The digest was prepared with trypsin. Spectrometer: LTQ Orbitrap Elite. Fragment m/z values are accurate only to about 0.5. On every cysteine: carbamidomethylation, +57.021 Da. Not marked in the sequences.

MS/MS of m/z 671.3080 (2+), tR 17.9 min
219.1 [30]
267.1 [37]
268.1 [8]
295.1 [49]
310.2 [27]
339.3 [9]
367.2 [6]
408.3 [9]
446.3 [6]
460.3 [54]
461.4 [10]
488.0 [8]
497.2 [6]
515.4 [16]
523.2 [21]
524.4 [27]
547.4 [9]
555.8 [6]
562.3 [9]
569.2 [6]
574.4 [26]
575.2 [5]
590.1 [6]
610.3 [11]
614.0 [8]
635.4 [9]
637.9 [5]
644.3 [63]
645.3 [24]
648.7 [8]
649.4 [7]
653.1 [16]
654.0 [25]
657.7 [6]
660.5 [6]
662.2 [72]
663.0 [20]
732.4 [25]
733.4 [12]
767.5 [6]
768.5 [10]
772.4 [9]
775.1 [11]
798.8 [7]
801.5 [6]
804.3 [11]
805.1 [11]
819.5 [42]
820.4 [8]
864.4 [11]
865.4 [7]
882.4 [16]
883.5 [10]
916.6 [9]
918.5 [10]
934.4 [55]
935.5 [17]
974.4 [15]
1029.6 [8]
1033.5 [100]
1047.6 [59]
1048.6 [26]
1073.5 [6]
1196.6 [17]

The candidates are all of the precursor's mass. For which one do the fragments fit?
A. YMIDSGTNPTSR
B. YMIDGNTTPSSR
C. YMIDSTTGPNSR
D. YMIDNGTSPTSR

The answer is A, YMIDSGTNPTSR.

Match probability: 99%
Peaks accounted for: a2 267.1; b2 295.1; b3 408.3; y4 460.3; y4 isotope 461.4; y10-H2O^2 515.4; b4 523.2; y10^2 524.4; y5 574.4; y5 isotope 575.2; y11^2 590.1; b5 610.3; precursor-H2O^2 662.2; y7 732.4; y7 isotope 733.4; b7 768.5; y8-H2O 801.5; y8 819.5; y8 isotope 820.4; b8-H2O 864.4; b8 882.4; b8 isotope 883.5; y9 934.4; y9 isotope 935.5; y10-H2O 1029.6; y10 1047.6; y10 isotope 1048.6